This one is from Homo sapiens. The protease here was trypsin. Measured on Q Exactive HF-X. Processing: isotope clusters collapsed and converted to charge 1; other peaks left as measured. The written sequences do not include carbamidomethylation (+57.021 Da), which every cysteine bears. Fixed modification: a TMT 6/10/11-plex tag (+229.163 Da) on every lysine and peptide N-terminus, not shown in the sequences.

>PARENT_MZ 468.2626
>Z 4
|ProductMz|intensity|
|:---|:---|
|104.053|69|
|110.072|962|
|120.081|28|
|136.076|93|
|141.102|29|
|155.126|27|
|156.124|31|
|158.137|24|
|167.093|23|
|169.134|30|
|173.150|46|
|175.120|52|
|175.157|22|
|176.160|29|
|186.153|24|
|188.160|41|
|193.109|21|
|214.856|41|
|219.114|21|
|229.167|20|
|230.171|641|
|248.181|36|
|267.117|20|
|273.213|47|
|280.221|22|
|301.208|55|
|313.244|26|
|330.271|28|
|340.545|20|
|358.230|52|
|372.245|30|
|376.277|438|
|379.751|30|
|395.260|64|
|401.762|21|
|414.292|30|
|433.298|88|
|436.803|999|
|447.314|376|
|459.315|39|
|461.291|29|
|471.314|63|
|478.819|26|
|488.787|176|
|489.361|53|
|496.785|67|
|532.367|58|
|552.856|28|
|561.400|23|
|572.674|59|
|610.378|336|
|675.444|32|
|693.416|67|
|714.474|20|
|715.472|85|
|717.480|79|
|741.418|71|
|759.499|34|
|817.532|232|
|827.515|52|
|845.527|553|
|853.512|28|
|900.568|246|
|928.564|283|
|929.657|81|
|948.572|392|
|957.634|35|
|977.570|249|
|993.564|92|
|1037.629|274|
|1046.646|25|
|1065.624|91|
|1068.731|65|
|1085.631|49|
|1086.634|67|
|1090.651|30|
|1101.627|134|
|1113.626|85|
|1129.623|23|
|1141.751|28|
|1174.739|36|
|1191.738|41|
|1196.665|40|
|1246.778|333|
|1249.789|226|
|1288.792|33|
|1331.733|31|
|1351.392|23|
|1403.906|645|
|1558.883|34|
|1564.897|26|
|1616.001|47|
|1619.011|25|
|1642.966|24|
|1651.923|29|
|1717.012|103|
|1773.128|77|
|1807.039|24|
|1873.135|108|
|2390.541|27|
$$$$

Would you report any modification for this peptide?
Modified: yes (oxidation on M6).

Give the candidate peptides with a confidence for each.
GKGGSM[Oxidation]HMYAK, probability 0.90; else GKGGSMHM[Oxidation]YAK, probability 0.10
The peaks do not settle the modification site.

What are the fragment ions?
M immonium 104.053, H immonium 110.072, Y immonium 136.076, whole tag 230.171, y1 376.277, b4^2 379.751, y2 447.314, b6^2 496.785, y3 610.378, y4 741.418, a5 817.532, b5-H2O 827.515, b5 845.527, b6-CH4SO 928.564, b7-CH4SO 1065.624, a7 1101.627, b7 1129.623, b8-CH4SO 1196.665

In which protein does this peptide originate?
Pyruvate dehydrogenase E1 component subunit alpha, somatic form, mitochondrial (PDHA1, P08559), residues 148 to 158.

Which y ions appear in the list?
y1, y2, y3 and y4.

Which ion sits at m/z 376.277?
Peak m/z 376.277 -> y1: the last residue (K), charge 1+.

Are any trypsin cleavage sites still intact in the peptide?
Missed sites: 1, after K2.